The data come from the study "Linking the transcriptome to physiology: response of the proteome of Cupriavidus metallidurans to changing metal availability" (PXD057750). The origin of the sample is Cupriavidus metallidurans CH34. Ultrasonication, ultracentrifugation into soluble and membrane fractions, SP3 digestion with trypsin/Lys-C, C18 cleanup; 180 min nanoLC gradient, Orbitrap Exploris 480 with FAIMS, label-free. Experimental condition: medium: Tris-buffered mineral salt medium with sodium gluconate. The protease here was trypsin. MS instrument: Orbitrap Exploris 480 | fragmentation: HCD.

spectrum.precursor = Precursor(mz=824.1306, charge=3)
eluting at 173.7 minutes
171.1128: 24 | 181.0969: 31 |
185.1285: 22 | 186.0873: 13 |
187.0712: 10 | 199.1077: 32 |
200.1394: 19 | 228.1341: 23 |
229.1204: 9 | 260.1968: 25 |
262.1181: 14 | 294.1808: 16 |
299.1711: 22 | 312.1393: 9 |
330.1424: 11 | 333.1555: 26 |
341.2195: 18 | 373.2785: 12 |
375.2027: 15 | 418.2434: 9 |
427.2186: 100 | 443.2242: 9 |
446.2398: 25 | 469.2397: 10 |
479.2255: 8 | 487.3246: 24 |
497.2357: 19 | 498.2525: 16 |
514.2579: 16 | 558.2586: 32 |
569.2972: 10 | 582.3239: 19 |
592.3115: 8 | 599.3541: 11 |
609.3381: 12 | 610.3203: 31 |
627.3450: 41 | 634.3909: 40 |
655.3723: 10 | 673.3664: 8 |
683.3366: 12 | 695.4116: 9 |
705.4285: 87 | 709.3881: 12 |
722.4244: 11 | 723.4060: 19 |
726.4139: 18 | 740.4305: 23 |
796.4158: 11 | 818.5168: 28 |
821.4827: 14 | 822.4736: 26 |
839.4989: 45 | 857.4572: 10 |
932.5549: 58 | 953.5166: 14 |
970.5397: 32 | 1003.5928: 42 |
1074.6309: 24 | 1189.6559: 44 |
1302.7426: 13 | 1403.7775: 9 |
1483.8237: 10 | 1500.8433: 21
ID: LAGSANLLVMPTLDAANIAFNLLK
Estimated probability: 0.99
Modifications: none
Theoretical neutral mass: 2469.3665 Da
Precursor error: +1.4 ppm
Matched intensity: 85%
Bond coverage: 18 of 23
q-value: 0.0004
From protein: NADP-dependent fused malic enzyme oxidoreductase phosphotransacetylase (maeB, Q1LQ12)
Organism: Cupriavidus metallidurans
Observed mass: 2469.370 Da
Order not fixed by the main ion series: L1-A2, G3-N6, L23-K24
Annotated peaks: 260.1968 (y2+) | 373.2785 (y3+) | 487.3246 (y4+) | 634.3909 (y5+) | 705.4285 (y6+) | 818.5168 (y7+) | 932.5549 (y8+) | 1003.5928 (y9+) | 1074.6309 (y10+) | 1189.6559 (y11+) | 1302.7426 (y12+) | 1403.7775 (y13+) | 1500.8433 (y14+) | 185.1285 (b2+) | 514.2579 (b6+) | 627.3450 (b7+) | 740.4305 (b8+) | 839.4989 (b9+) | 970.5397 (b10+) | 1483.8237 (y14-NH3+) | 857.4572 (y16-NH3++) | 497.2357 (b6-NH3+) | 609.3381 (b7-H2O+) | 610.3203 (b7-NH3+) | 722.4244 (b8-H2O+) | 723.4060 (b8-NH3+) | 821.4827 (b9-H2O+) | 822.4736 (b9-NH3+) | 953.5166 (b10-NH3+) | 599.3541 (a7+) | 171.1128 (int(PT-CO)) | 181.0969 (int(PT-H2O)) | 186.0873 (int(AN)) | 187.0712 (int(DA)) | 199.1077 (int(PT)) | 200.1394 (int(NL-CO)) | 228.1341 (int(NL)) | 229.1204 (int(LD)) | 262.1181 (int(FN)) | 299.1711 (int(ANL)) | 330.1424 (int(GSAN)) | 333.1555 (int(AFN)) | 341.2195 (int(NLL)) | 375.2027 (int(FNL)) | 427.2186 (int(PTLD)) | 446.2398 (int(NIAF)) | 498.2525 (int(PTLDA))